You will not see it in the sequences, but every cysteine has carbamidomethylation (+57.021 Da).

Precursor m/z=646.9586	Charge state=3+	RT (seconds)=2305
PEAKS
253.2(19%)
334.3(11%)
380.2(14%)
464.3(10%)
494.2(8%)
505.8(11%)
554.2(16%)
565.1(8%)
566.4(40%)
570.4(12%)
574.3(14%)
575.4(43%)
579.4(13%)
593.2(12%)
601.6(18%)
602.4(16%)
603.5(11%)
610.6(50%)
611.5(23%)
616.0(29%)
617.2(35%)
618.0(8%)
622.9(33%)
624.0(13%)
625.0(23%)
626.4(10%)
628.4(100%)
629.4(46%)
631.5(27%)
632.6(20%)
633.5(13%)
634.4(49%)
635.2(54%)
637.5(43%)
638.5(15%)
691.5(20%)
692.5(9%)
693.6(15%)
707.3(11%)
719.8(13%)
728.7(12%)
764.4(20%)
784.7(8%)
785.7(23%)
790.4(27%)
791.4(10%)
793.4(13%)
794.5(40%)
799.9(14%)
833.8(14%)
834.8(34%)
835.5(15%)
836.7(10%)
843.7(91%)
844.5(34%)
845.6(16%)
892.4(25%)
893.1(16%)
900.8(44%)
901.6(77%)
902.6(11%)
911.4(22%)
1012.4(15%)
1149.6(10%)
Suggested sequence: HDVMAHVHTFGHCCPK[Label:13C(6)]
Confidence in the match: almost certain, 99%
Theoretical neutral mass: 1937.8543 Da; Error: -0.2 ppm; Cleavages seen: 11 of 15; Precursor neutral mass: 1937.854 Da; Stretches of unproven order: M4-A5, C13-K16
Assignments: b2 253.2, b3-18 334.3, b8^2 464.3, b9-18^2 505.8, b5 554.2, y4 570.4, y9^2 575.4, b10-18^2 579.4, y15^3 601.6, b11^2 617.2, y10^2 625.0, b6 691.5, b6 M+1 692.5, y11^2 693.6, y5 707.3, y6 764.4, b7 790.4, b7 M+1 791.4, y13^2 794.5, y14^2 843.7, y15^2 901.6, y7 911.4, y8 1012.4, y9 1149.6

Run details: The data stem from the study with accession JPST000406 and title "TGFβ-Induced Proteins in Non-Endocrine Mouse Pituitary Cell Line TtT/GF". Taxonomy: Mus musculus. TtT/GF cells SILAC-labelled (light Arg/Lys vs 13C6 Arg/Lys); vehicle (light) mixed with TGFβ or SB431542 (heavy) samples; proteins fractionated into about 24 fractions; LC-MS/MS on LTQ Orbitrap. Sample conditions: strain: TtT/GF; material: cultured cells; silac mix: vehicle (light) and TGFβ (heavy); fraction: fraction 16. The proteins were cleaved with trypsin. The instrument was LTQ Orbitrap. Fragment tolerance: 0.5 m/z.